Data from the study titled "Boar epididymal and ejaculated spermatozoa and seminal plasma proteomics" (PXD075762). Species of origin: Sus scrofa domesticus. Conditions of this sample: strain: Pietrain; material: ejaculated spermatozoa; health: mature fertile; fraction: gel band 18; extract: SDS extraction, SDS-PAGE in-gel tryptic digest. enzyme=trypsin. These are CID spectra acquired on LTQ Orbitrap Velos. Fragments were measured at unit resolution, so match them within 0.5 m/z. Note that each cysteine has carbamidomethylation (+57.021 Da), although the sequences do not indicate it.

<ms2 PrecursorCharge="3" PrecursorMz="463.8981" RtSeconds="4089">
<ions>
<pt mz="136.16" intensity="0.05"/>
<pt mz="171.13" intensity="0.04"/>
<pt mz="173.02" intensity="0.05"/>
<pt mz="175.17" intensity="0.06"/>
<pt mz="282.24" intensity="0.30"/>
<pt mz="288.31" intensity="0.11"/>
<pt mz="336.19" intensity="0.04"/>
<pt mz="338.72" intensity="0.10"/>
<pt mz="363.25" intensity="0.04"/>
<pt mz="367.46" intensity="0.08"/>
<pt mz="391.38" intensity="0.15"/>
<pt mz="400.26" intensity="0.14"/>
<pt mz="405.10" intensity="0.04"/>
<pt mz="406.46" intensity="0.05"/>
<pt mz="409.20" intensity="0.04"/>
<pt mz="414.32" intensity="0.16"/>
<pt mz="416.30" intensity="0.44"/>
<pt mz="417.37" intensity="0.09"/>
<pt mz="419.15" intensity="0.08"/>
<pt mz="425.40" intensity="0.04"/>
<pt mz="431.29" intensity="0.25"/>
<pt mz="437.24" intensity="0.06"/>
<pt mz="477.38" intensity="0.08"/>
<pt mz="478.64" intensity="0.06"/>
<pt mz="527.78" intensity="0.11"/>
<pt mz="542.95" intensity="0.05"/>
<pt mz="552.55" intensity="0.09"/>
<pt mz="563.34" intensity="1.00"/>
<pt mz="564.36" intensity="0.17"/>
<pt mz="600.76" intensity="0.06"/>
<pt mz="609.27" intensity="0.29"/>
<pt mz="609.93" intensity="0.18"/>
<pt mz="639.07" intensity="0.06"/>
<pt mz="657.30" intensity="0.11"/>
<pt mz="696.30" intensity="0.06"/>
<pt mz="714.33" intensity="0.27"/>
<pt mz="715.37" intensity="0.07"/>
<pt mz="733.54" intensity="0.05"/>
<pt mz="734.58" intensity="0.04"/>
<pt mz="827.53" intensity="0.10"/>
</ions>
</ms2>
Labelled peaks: {"imm(Y)": 136.16, "b2": 173.02, "y1": 175.17, "y4(2+)": 282.24, "y2": 288.31, "b3": 336.19, "y5(2+)": 338.72, "y6(2+)": 367.46, "a4": 409.20, "b8(2+)": 414.32, "y3": 416.30, "y3 iso1": 417.37, "b4-18": 419.15, "b4": 437.24, "y8(2+)": 477.38, "y9(2+)": 527.78, "b10-18(2+)": 542.95, "y4": 563.34, "y4 iso1": 564.36, "y10(2+)": 609.27, "b6": 657.30, "b7-18": 696.30, "b7": 714.33, "b7 iso1": 715.37, "y6": 733.54, "b8": 827.53}
Possible sequences:
#1 GDYTGYGLFQIR, 99%
Elemental formula: C64H92N16O19; Intensity explained: 77%; Backbone bonds with an ion: 9 of 11; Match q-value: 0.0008; Protein's organism: Sus scrofa